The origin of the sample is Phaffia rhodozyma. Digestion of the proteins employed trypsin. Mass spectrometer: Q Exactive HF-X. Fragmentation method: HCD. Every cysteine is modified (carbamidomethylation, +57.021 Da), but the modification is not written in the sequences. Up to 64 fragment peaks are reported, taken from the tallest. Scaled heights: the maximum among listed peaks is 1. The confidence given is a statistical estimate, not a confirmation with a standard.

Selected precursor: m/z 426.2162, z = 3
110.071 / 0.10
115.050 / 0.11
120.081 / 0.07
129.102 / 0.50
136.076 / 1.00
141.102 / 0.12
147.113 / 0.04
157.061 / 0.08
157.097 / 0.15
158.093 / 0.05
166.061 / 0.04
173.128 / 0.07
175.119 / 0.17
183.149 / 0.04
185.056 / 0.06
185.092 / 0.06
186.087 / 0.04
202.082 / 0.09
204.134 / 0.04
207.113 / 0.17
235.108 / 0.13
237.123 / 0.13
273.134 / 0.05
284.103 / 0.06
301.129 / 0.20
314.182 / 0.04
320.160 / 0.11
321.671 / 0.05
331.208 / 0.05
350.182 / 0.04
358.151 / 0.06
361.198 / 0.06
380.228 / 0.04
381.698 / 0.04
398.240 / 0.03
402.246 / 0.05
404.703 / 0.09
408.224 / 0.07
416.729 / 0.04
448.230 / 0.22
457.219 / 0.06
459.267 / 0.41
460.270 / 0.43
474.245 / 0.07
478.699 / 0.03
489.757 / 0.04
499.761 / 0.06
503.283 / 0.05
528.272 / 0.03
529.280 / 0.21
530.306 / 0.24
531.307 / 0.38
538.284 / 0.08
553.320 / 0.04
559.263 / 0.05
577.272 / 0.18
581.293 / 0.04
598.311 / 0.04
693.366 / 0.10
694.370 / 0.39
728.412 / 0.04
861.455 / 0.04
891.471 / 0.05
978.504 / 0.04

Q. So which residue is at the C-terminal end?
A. Lysine, symbol K.

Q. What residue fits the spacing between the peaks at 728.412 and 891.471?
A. The interval measures 163.059 and matches tyrosine (Y), residue mass 163.063.

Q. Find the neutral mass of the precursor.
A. 1275.627 Da, which is the difference m/z − 1.00728 multiplied by 3.

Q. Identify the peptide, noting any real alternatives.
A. SNPSYAKPPMGK
Probability: 99%
Runners-up: n/a

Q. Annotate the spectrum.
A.
mz,ion
147.11,y1
204.13,y2
529.28,y5
728.41,y7
891.47,y8
978.50,y9
489.76,y9++
538.28,y10++
202.08,b2
129.10,y1-H2O
185.06,b2-NH3
136.08,imm(Y)